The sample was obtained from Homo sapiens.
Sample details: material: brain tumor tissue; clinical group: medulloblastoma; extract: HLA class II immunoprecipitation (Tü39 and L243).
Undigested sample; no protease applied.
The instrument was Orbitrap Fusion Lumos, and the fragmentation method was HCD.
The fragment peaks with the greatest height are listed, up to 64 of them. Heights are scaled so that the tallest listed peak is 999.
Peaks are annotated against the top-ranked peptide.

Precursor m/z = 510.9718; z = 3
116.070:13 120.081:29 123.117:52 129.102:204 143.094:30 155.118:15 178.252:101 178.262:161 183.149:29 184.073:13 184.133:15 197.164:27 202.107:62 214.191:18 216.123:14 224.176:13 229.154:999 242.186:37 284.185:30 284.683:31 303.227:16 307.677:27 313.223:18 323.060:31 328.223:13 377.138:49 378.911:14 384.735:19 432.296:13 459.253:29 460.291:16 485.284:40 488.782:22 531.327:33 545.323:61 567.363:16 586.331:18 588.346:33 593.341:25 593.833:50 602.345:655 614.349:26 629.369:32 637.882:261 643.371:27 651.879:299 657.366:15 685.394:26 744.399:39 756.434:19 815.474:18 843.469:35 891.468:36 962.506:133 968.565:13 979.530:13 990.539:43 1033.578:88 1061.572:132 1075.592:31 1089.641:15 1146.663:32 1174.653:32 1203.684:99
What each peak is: 229.154 -> y2; 328.223 -> y3; 242.186 -> b2; 313.223 -> b3; 460.291 -> b4; 488.782 -> b9 2+; 1089.641 -> b10; 545.323 -> b10 2+; 1203.684 -> b11; 602.345 -> b11 2+; 651.879 -> b12 2+; 224.176 -> b2-H2O; 593.341 -> b11-H2O 2+; 593.833 -> b11-NH3 2+; 643.371 -> b12-NH3 2+; 214.191 -> a2; 432.296 -> a4; 485.284 -> int RTIN; 120.081 -> F immonium
Top candidate: KIAFSATRTINVPL (confidence 99%)
Molecular formula: C70H119N19O19
Precursor error: +0.4 ppm
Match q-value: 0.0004
Protein match: Complement C1q subcomponent subunit B (C1QB, P02746)
Position in protein: 121-134
Taxon: Homo sapiens